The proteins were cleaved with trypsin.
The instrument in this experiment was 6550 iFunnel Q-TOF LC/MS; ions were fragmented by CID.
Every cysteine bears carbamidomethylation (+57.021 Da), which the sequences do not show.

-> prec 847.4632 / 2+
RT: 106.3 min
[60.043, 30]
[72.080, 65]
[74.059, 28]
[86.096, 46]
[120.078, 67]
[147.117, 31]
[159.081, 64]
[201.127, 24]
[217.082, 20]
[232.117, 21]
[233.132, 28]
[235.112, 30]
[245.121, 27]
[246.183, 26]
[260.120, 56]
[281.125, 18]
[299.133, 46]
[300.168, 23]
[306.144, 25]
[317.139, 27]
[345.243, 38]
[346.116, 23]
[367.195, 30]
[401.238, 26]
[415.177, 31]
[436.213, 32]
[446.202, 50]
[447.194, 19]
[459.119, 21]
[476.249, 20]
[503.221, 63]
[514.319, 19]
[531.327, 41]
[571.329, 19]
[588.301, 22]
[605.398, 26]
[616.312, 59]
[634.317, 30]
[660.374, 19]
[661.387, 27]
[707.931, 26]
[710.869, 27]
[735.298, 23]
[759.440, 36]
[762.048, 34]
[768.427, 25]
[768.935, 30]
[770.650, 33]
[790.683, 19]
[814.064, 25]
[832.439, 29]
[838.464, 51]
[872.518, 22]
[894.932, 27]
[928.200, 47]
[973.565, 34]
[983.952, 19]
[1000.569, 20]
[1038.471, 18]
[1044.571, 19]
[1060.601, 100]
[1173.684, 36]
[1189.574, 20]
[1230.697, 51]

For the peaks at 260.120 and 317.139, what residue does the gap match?
For a gap of 57.019, the match is glycine (G), with residue mass 57.021.

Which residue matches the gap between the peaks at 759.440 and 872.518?
Difference 113.078, in line with leucine or isoleucine (L/I) (residue mass 113.084).

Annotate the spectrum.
{"246.183": "y2", "345.243": "y3", "531.327": "y4", "660.374": "y5", "759.440": "y6", "872.518": "y7", "973.565": "y8", "1060.601": "y9", "1173.684": "y10", "1230.697": "y11", "768.427": "y14++", "260.120": "b3", "317.139": "b4", "634.317": "b7", "299.133": "b4-H2O", "446.202": "b5-H2O", "503.221": "b6-H2O", "616.312": "b7-H2O", "838.464": "p-H2O++", "306.144": "TGF internal", "401.238": "STLV internal", "72.080": "Imm-V", "74.059": "Imm-T", "86.096": "Imm-L/I", "768.935": "y14++ 13C"}

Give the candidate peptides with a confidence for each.
* SATGFGISTLVEWVVK (almost certain, 99%)

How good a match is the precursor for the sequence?
The theoretical m/z is 847.4616, which gives an error of +1.9 ppm.

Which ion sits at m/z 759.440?
m/z 759.440 is due to y6, that is, the last 6 residues (VEWVVK), charge 1+.